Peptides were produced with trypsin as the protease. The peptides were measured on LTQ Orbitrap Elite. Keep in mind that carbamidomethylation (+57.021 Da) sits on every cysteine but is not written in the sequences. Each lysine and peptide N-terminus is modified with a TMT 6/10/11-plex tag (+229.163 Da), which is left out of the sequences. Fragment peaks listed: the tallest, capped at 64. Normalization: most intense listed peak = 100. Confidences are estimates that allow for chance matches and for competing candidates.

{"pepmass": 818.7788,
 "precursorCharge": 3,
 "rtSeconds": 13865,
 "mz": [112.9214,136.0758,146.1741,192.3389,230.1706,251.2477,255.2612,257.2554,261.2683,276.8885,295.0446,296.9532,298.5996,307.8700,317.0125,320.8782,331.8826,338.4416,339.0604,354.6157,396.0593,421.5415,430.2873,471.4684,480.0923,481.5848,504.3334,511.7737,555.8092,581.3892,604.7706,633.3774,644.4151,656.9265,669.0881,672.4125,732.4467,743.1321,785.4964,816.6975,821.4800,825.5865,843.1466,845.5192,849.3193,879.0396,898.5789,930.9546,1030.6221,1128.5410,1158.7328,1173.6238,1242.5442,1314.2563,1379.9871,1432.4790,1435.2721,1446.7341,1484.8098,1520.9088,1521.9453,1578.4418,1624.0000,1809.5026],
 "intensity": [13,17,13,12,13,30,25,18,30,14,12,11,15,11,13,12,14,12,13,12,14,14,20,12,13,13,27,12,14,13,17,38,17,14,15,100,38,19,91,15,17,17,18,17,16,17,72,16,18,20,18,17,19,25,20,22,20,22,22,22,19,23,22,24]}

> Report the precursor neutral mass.
Multiplying (m/z − 1.00728) by 3 gives a neutral mass of 2453.315 Da.

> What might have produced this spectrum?
SILELLCDESGYLVEQK 99%

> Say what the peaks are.
- 672.4125: b4
- 785.4964: b5
- 898.5789: b6
- 732.4467: y4
- 633.3774: y3
- 504.3334: y2
- 1446.7341: b11
- 430.2873: b2
- 644.4151: a4
- 845.5192: y5
- 136.0758: imm. Y
- 230.1706: tag ion

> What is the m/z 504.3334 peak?
Ion y2 is the peak at m/z 504.3334: the last 2 residues (QK), charge 1+.

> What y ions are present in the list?
y2, y3, y4 and y5.

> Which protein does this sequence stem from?
Dynein regulatry complex protein 1 (MGAL_10B004609, A0A8B6DGU4), residues 495 to 511.